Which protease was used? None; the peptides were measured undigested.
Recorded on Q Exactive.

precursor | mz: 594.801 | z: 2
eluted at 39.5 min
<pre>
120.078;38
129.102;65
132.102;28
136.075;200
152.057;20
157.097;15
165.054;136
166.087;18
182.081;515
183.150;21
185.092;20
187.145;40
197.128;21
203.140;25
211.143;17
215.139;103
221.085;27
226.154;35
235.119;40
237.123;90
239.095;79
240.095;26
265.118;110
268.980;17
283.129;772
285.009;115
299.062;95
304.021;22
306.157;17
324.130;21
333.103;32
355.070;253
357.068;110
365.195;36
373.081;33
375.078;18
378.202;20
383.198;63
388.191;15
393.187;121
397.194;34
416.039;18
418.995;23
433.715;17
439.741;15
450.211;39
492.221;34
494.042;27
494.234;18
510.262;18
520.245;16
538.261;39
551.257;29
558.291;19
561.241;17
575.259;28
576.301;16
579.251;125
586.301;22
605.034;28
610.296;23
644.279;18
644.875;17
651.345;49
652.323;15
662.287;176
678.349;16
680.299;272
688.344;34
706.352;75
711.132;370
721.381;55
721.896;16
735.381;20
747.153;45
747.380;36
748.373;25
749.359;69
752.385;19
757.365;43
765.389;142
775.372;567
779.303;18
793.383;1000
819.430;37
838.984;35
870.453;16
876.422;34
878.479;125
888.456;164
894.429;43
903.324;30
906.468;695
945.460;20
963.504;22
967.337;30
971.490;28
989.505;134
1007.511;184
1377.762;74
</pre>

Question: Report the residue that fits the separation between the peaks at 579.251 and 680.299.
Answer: Taking the difference yields 101.048, in agreement with threonine (T), residue mass 101.048.

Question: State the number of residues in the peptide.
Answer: 11 residues.

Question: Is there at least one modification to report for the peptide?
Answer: No.

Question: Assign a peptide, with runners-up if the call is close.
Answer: SPAHGETLITY 0.99

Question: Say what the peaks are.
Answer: 182.08: y(1), 283.13: y(2), 185.09: b(2), 393.19: b(4), 450.21: b(5), 579.25: b(6), 680.30: b(7), 793.38: b(8), 397.19: b(8)++, 906.47: b(9), 1007.51: b(10), 265.12: y(2)-H2O, 378.20: y(3)-H2O, 721.38: y(6)-H2O, 561.24: b(6)-H2O, 662.29: b(7)-H2O, 775.37: b(8)-H2O, 388.19: b(8)-H2O++, 888.46: b(9)-H2O, 989.51: b(10)-H2O, 157.10: a(2), 365.20: a(4), 551.26: a(6), 765.39: a(8), 187.15: internal TL-CO, 197.13: internal TL-H2O, 215.14: internal TL, 306.16: internal PAH, 324.13: internal HGE, 492.22: internal PAHGE, 136.08: Y immonium

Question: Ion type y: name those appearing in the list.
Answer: y1 and y2.